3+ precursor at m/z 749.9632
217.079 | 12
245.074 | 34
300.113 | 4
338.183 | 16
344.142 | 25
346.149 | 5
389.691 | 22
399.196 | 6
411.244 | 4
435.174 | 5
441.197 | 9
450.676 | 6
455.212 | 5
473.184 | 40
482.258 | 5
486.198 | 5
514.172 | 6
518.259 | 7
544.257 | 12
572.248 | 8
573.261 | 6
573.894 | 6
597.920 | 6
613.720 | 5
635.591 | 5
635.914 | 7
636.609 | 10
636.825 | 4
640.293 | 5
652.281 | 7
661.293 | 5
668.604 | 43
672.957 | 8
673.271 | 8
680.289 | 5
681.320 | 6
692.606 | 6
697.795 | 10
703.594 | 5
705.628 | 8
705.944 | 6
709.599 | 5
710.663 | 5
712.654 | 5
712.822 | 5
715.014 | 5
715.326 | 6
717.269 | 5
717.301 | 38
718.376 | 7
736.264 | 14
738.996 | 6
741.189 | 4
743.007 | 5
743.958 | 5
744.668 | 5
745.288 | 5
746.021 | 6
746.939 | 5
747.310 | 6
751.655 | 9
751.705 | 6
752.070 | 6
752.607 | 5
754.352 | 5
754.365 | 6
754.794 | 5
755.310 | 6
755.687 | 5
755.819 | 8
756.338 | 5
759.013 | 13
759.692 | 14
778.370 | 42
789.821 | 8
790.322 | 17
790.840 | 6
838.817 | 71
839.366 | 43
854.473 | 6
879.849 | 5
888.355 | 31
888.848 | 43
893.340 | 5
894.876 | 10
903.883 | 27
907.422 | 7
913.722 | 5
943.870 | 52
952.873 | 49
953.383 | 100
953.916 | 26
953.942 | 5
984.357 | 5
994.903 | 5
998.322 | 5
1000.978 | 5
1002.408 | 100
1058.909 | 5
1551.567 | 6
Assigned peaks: 217.079 = a2 | 245.074 = b2 | 338.183 = y2 | 344.142 = b3 | 389.691 = y6^2 | 441.197 = int(PEVD) | 455.212 = int(EPEV) | 473.184 = b4 | 518.259 = y8^2 | 544.257 = a5 | 572.248 = b5 | 640.293 = y10^2 | 668.604 = y16^3 | 681.320 = y5 | 697.795 = y11^2 | 717.301 = precursor-98^3 | 743.958 = precursor-18^3 | 755.310 = y12^2 | 778.370 = y6 | 789.821 = y13-98^2 | 838.817 = y13^2 | 839.366 = y14-98^2 | 879.849 = y14-17^2 | 888.355 = y14^2 | 903.883 = y15-98^2 | 907.422 = y7 | 943.870 = y15-18^2 | 952.873 = y15^2 | 953.383 = y15^2 iso1 | 1002.408 = y16^2
Putative peptide: DEVEVS(+79.97)DDDEKEPEVDYR
ID confidence: 99%
Observed mass: 2246.868 Da

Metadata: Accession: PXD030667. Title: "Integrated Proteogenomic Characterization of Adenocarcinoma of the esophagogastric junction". Sample species: Homo sapiens. The protein sample was treated with trypsin for digestion. Mass spectrometer: autoflex.